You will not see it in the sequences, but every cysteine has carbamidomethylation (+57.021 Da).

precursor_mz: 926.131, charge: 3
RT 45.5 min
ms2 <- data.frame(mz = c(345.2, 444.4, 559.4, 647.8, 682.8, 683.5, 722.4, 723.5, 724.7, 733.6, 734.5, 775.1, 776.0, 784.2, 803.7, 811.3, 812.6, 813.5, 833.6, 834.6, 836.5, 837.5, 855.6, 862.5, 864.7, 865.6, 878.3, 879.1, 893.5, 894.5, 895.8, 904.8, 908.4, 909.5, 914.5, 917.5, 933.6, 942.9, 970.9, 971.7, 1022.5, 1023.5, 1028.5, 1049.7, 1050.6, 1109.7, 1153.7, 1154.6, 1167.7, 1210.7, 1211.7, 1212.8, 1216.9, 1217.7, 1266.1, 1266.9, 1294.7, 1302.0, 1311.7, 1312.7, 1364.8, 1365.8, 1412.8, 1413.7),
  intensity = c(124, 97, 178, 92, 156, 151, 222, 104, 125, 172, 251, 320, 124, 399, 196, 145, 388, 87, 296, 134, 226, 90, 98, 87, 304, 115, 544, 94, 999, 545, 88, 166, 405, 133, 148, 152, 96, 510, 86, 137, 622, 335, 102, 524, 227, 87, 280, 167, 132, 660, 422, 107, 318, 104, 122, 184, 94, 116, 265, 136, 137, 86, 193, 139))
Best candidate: KVHQQIVSEPFATTGMEGNYDVVAR (0.99)
Share of listed intensity explained: 79% | Bonds covered: 15 of 24 | Measured neutral mass: 2775.371 Da | Residues the ladder does not order: K1-I6, S8-E9, P10-A12, V23-A24
Labelled peaks:
893.5: y8
1210.7: y11
1022.5: y9
894.5: y8 iso1
878.3: b16^2
1049.7: b9
942.9: b17^2
1211.7: y11 iso1
784.2: b14^2
812.6: b15^2
1023.5: y9 iso1
775.1: b14-18^2
1216.9: b22^2
864.7: y16^2
833.6: b7
1153.7: y10
1311.7: y12
734.5: b6
1050.6: b9 iso1
836.5: y7
722.4: y6
803.7: b15-18^2
1412.8: y13
559.4: y5
733.6: b13^2 or y14-18^2
1154.6: y10 iso1
682.8: b12^2
1413.7: y13 iso1
1364.8: b12
1312.7: y12 iso1
834.6: b7 iso1
345.2: y3
1302.0: b24^2
723.5: y6 iso1
855.6: y16-18^2
444.4: y4
933.6: b17-18^2
1294.7: y12-17
837.5: y7 iso1
1109.7: b20^2
1365.8: b12 iso1
970.9: b18^2

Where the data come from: The analysed material came from Cutibacterium granulosum DSM 20700. The digestion used trypsin. Spectra were acquired by CID fragmentation; the instrument was Orbitrap Fusion Lumos. Fragment tolerance: 0.5 m/z.